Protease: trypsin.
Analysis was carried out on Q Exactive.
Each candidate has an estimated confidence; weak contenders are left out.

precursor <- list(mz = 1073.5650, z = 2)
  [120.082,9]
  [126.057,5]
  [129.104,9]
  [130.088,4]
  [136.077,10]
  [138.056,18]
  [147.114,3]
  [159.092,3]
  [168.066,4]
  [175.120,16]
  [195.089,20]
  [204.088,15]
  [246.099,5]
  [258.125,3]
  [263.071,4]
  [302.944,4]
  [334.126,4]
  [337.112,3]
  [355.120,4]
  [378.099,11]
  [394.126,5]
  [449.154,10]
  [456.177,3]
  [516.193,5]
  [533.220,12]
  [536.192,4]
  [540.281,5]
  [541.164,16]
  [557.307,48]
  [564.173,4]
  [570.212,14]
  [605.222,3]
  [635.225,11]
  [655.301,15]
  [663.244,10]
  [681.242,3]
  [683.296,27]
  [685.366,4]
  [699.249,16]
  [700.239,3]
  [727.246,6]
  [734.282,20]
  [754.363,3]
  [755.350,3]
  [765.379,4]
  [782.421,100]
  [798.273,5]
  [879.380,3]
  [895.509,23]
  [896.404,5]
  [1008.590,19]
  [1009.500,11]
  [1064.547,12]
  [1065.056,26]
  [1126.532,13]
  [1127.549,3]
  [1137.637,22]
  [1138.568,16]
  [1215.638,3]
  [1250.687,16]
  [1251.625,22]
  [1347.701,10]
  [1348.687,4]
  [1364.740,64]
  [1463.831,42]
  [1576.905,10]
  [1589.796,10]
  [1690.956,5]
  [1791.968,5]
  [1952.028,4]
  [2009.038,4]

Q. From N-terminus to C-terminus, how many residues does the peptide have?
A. 19 residues.

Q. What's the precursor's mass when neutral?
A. With 1.00728 as the proton mass, (m/z − 1.00728) × 2 = 2145.115 Da.

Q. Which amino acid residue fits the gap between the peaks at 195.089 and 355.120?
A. The match is cysteine (C) with carbamidomethylation: gap 160.031, residue mass 160.031.

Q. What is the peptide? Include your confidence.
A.
- HGC[+57.0215]TNIVNLELLPQPPSTR: 99%

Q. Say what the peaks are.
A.
- 782.421: y7
- 1364.740: y12
- 557.307: y5
- 1463.831: y13
- 683.296: b6
- 1065.056: parent-NH3++
- 895.509: y8
- 1137.637: y10
- 1251.625: b11
- 195.089: b2
- 1008.590: y9
- 175.120: y1
- 655.301: a6
- 570.212: b5
- 1064.547: parent-H2O++
- 1009.500: b9
- 1589.796: b14
- 1576.905: y14
- 1690.956: y15
- 540.281: y5-NH3
- 896.404: b8
- 355.120: b3
- 685.366: y6
- 2009.038: y18
- 1952.028: y17
- 765.379: y7-NH3
- 879.380: b8-NH3
- 337.112: b3-H2O

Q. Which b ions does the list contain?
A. b2, b3, b5, b6, b8, b9, b11 and b14.

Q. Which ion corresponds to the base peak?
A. m/z 782.421 = y7; the last 7 residues (PQPPSTR), charge 1+.

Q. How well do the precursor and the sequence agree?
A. theoretical_mz=1073.5573; error=+7.2 ppm.

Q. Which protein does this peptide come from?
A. Glutamate synthase 1 [NADH], chloroplastic (GLT1, Q9LV03), residues 2010 to 2028 (shared; other genes: 3).